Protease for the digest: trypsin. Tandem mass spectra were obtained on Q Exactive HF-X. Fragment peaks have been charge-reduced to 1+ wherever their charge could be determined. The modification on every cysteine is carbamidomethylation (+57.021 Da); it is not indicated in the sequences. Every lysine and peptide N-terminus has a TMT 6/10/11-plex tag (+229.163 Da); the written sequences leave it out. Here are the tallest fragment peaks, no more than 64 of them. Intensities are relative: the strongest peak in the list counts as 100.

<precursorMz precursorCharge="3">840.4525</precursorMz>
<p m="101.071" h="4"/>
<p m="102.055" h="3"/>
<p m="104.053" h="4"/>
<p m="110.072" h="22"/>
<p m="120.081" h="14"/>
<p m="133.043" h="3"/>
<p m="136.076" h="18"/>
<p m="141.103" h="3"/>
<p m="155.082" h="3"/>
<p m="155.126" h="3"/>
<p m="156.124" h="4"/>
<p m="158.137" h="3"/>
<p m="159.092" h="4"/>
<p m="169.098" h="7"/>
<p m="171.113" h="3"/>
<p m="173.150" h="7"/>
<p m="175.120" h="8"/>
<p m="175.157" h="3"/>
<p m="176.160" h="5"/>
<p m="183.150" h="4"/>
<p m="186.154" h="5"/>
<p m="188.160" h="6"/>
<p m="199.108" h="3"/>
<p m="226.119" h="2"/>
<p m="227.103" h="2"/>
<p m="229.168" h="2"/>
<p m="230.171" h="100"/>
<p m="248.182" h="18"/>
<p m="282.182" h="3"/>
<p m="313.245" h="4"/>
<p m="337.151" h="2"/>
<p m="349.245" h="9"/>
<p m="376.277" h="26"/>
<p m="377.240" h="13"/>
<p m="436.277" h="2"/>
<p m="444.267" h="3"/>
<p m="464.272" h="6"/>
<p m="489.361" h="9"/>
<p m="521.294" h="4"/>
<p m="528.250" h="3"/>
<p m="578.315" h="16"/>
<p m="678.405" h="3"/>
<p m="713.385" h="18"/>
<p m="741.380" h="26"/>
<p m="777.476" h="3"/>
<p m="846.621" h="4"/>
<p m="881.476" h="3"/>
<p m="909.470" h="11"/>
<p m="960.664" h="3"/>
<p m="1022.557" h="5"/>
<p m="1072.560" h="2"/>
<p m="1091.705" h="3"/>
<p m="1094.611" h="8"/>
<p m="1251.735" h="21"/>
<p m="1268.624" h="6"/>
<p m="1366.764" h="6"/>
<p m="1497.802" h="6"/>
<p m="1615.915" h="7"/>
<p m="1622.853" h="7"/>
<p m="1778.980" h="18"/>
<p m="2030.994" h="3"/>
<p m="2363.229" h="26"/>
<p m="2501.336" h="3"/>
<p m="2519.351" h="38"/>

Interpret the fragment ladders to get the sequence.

The precursor at m/z 840.4525, charge 3+, has a neutral mass of 2518.336 Da.

y-ion ladder, read starting at the C-terminus, from H2O plus a proton (19.018):
y1 376.277: +357.259 = K(+229.16)
y2 489.361: +113.084 = L/I
y3 846.621: +357.260 = K(+229.16)
y4 960.664: +114.043 = N
y5 1091.705: +131.041 = M
y6 1251.735: +160.030 = C(+57.02)
y7 1366.764: +115.029 = D
y8 1497.802: +131.038 = M
y? 1778.980: +281.178 = an unresolved gap
Intact peptide (MH+) less the final y ion: 740.36 = an unresolved gap

b ladder as read from the N-terminus, with a proton (1.007) as the base:
b1 377.240: +376.233 = F with the terminal +229.16
b2 464.272: +87.032 = S
b3 521.294: +57.022 = G
b4 578.315: +57.021 = G
b5 741.380: +163.065 = Y
b7 909.470: +168.090 = possibly A + P
b8 1022.557: +113.087 = L/I
b10 1268.624: +246.067 = possibly D + M
b? 2030.994: +762.370 = an unresolved gap
Beyond the last b ion, up to the whole peptide (MH+, less water): 470.34 = possibly K(+229.16) + L/I

So far the sequence reads FSGGY[gap 168.090]LMDCMNKLK, with masses in place of the unread parts. Mass does not tell L from I, so L stands for either.

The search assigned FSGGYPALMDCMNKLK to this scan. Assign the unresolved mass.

PA weighs 168.090, for the gap of 168.090.
Total: 2518.335 Da calculated, 2518.336 Da from the precursor.

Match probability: 99%
Identified fragments: 230.171: whole tag, 2519.351: prec, 741.380: b5, 376.277: y1, 1251.735: y6, 1778.980: y11, 713.385: a5, 136.076: imm Y, 578.315: b4, 120.081: imm F, 377.240: b1, 909.470: b7, 489.361: y2, 349.245: a1, 169.098: PA internal, 464.272: b2, 1366.764: y7, 1268.624: b10, 1497.802: y8, 1022.557: b8, 104.053: imm M, 521.294: b3, 846.621: y3, 1091.705: y5, 282.182: PAL internal, 881.476: y11-NH3++, 960.664: y4, 133.043: imm C(cam), 141.103: PA-CO internal, 2030.994: b14, 528.250: PALMD internal, 436.277: a2